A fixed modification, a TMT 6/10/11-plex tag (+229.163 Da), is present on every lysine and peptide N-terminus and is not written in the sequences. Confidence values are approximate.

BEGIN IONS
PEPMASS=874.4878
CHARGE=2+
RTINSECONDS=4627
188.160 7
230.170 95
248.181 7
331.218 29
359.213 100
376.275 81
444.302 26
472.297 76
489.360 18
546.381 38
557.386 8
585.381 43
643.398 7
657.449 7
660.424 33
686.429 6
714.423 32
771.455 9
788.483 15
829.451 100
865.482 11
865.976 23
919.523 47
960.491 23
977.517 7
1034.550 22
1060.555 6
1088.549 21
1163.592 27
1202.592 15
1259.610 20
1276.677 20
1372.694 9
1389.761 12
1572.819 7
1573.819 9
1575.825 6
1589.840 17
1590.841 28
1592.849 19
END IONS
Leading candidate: EIIEDMQNGIK 0.99
PTMs: only the fixed ones
Elemental formula: C70[13C]8H132N16[15N]2O24S
Explained intensity: 90%
Backbone bonds with an ion: 10 of 10
Organism: Drosophila melanogaster
Order taken from the database: none
Fragment ions: 376.28 y1, 489.36 y2, 546.38 y3, 660.42 y4, 788.48 y5, 919.52 y6, 1034.55 y7, 1163.59 y8, 1276.68 y9, 1389.76 y10, 359.21 b1, 472.30 b2, 585.38 b3, 714.42 b4, 829.45 b5, 960.49 b6, 1088.55 b7, 1202.59 b8, 1259.61 b9, 1372.69 b10, 643.40 y4-NH3, 771.46 y5-NH3, 331.22 a1, 444.30 a2, 557.39 a3, 686.43 a4, 1060.56 a7, 865.48 precursor-H2O++, 865.98 precursor-NH3++, 230.17 tag ion

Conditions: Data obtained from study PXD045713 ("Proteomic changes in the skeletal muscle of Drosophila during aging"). The sample comes from Drosophila melanogaster. Sample details: run type: fraction series; strain: w1118; material: thorax (skeletal muscle), male; mixed conditions: age 1 week and 8 weeks; fraction: 12. Proteins were proteolysed with trypsin. Acquired on Orbitrap Fusion with HCD.